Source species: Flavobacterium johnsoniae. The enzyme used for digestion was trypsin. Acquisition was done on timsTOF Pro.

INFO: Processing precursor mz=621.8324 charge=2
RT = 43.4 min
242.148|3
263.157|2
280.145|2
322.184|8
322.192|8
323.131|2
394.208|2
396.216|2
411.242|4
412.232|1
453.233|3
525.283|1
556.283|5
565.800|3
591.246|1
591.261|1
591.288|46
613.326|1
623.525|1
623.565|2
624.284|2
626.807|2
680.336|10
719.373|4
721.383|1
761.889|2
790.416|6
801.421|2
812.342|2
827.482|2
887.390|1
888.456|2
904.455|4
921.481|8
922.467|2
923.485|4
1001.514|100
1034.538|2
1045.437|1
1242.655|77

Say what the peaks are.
{"y2": 322.184, "y5": 591.288, "y6": 719.373, "y7": 790.416, "y8": 904.455, "y9": 1001.514, "b2": 242.148, "b9": 921.481, "y10-18^2": 556.283, "p-17^2": 613.326, "p": 1242.655}

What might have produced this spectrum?
IQPNAKPGDFR (prob. 99%)

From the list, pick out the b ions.
b2 and b9.

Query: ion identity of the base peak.
For m/z 1001.514, the assignment is y9: the last 9 residues (PNAKPGDFR), charge 1+.

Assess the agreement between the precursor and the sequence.
By calculation the m/z is 621.8331, which means an error of -1.1 ppm.

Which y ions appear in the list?
y2, y5, y6, y7, y8 and y9.